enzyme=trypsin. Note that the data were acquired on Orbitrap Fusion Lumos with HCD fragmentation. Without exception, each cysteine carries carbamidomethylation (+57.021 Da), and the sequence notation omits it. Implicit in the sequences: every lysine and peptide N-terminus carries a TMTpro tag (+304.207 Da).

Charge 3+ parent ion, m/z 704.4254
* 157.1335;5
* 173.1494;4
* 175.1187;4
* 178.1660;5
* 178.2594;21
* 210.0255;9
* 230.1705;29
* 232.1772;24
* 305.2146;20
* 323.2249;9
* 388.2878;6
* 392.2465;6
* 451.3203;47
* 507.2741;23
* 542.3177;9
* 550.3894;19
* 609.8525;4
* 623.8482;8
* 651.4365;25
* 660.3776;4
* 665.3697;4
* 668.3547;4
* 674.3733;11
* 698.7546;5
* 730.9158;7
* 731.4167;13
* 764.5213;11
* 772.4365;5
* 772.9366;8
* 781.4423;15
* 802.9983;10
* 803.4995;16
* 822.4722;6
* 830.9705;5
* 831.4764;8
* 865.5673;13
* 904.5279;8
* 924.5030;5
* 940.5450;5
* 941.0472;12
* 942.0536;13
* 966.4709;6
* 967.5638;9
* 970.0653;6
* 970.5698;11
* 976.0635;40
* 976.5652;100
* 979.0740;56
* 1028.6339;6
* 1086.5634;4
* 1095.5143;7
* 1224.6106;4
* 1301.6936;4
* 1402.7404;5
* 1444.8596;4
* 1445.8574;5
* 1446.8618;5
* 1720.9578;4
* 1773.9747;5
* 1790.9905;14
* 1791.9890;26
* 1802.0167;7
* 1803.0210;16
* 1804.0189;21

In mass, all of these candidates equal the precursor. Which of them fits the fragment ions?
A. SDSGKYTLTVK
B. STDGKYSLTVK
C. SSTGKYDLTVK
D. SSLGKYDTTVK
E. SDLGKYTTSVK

A, that is, SDSGKYTLTVK.

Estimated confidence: secure
Interpreted peaks: 305.2146 is tag ion, 392.2465 is b1, 451.3203 is y1, 507.2741 is b2, 542.3177 is b5^2+, 550.3894 is y2, 623.8482 is b6^2+, 651.4365 is y3, 665.3697 is b7-H2O^2+, 674.3733 is b7^2+, 730.9158 is b8^2+, 764.5213 is y4, 772.4365 is b9-H2O^2+, 772.9366 is b9-H2O^2+ isotope, 781.4423 is b9^2+, 802.9983 is y9^2+, 803.4995 is y9^2+ isotope, 830.9705 is b10^2+, 831.4764 is b10^2+ isotope, 865.5673 is y5, 1028.6339 is y6